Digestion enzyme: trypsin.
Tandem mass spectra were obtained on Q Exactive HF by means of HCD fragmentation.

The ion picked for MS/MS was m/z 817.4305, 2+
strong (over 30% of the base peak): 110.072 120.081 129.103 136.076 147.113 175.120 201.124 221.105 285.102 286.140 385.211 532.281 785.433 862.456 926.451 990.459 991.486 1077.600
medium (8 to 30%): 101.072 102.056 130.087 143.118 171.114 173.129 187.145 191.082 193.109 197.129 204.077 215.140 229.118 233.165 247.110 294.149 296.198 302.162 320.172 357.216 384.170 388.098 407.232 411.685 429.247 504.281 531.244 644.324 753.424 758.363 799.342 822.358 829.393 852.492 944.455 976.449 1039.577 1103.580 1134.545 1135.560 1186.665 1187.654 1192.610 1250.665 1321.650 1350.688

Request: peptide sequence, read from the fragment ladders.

In neutral form, the 2+ precursor at m/z 817.4305 has a mass of 1632.846 Da.

y series | from C-terminus | start H2O + H+ (19.018):
y1 147.113: +128.095 = K
y2 294.149: +147.036 = M(+15.99)
y3 407.232: +113.083 = L/I
The last y ion falls 1226.62 short of MH+, which corresponds to unidentified residues

For the b series, read from the N-terminus and start from a proton (1.007):
b2 285.102: +284.095 = a gap (could be H + M(+15.99), in either order)
b3 384.170: +99.068 = V
b4 531.244: +147.074 = F
b5 644.324: +113.080 = L/I
b? 758.363: +114.039 = tentatively N, or G + G
b? 829.393: +71.030 = A

b 829.393 plus y 407.232 differs from the neutral mass plus two protons by 398.24 = unidentified residues

Sequence with mass gaps: [284.095]VFL[114.039]A[398.24]LM(ox)K. Any L could be I.

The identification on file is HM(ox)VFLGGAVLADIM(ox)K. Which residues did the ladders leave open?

HM(ox) accounts for the 284.095 gap (calc. 284.094).
GG accounts for the 114.039 gap (calc. 114.043).
VLAD accounts for the 398.24 gap (calc. 398.217).
Total: 1632.837 Da calculated, 1632.846 Da from the precursor.

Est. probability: 0.99
Assigned peaks: 147.113 y(1) +K, 294.149 y(2) +M(ox), 407.232 y(3) +I, 285.102 b(2) +HM(ox), 384.170 b(3) +V, 531.244 b(4) +F, 644.324 b(5) +L, 758.363 b(7) +GG, 829.393 b(8) +A, 129.103 y(1)-H2O, 130.087 y(1)-NH3, 221.105 b(2)-CH4SO, 320.172 b(3)-CH4SO, 110.072 imm(H), 120.081 imm(F)